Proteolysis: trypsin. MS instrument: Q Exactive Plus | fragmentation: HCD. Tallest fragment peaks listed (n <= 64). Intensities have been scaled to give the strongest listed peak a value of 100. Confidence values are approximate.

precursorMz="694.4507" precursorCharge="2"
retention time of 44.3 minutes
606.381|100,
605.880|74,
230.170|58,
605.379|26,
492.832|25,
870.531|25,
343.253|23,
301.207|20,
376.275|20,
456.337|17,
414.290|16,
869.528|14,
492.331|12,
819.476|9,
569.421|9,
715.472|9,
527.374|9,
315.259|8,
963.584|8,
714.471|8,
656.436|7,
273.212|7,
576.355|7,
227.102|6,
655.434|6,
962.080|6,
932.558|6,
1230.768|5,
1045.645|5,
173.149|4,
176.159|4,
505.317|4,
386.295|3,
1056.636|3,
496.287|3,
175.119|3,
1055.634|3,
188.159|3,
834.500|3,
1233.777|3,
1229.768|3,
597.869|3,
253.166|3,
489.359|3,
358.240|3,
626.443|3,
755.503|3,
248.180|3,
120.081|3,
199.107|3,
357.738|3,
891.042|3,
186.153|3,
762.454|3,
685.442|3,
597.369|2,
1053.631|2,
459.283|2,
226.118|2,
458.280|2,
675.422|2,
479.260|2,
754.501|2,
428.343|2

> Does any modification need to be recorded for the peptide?
Yes. To be listed: a TMT 6/10/11-plex tag on the N-terminus and a TMT 6/10/11-plex tag on K9.

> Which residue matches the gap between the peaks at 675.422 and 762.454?
Spacing 87.032 -> serine (S), residue mass 87.032.

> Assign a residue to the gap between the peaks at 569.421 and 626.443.
That is a gap of 57.022, so it matches glycine (G) (residue mass 57.021).

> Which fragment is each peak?
376.275 y1 +K[TMT6plex] | 505.317 y2 +E | 576.355 y3 +A | 675.422 y4 +V | 762.454 y5 +S | 819.476 y6 +G | 932.558 y7 +L | 1045.645 y8 +L | 343.253 b1 +[TMT6plex]-L | 456.337 b2 +L | 569.421 b3 +L | 626.443 b4 +G | 315.259 a1 | 428.343 a2 | 685.442 precursor-H2O²⁺ | 230.170 cleaved tag

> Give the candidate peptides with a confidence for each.
1. [TMT6plex]-LLLGSVAEK[TMT6plex] (0.99)
Looks chimeric with: [TMT6plex]-ALLQVDPELRPQLK[TMT6plex] [z=3] - 414.290 b2 | 489.359 y2 | 527.374 b3 | 655.434 b4 | 714.471 y4 | 754.501 b5 | 869.528 b6